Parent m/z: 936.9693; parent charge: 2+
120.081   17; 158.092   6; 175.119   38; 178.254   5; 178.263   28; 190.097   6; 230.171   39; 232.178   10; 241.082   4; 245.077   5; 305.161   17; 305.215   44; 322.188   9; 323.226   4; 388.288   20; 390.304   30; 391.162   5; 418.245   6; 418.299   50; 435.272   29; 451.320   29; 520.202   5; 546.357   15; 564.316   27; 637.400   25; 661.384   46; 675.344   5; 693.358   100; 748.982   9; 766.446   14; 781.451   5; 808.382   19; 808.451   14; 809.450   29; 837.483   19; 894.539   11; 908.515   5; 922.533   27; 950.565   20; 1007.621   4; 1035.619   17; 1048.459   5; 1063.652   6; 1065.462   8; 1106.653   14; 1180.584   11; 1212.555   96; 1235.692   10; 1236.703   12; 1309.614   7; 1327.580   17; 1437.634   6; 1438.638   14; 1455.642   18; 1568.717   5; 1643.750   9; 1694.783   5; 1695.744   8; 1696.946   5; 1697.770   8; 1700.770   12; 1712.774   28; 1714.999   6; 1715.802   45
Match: [+304.2071]-IQDFQEDEELFR [confident]
Molecular formula: C77[13C]7H126N18[15N]2O28 | Monoisotopic mass: 1871.9226 Da | Precursor error: +0.8 ppm | Backbone bonds with an ion: 10 of 11 | From protein: Phytanoyl-CoA dioxygenase, peroxisomal (Phyh, O35386) | Protein positions: 121-132 | Taxon: Mus musculus
Ions assigned:
- 175.119: y1
- 322.188: y2
- 435.272: y3
- 564.316: y4
- 693.358: y5
- 808.382: y6
- 1212.555: y9
- 1327.580: y10
- 1455.642: y11
- 418.299: b1
- 546.357: b2
- 661.384: b3
- 808.451: b4
- 1180.584: b7
- 1309.614: b8
- 158.092: y1-NH3
- 305.161: y2-NH3
- 418.245: y3-NH3
- 675.344: y5-H2O
- 1048.459: y8-NH3
- 1437.634: y11-H2O
- 390.304: a1
- 245.077: internal ED
- 391.162: internal QDF
- 520.202: internal DFQE
- 120.081: imm. F
- 305.215: cleaved tag

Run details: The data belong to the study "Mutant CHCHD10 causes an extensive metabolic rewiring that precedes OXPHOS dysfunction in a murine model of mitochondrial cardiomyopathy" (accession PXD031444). Sample species: Mus musculus. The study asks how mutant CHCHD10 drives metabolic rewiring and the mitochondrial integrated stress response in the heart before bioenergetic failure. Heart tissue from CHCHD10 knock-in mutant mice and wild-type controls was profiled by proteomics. The digest was prepared with trypsin. For these measurements the instrument was Orbitrap Fusion Lumos and fragmentation was done by HCD.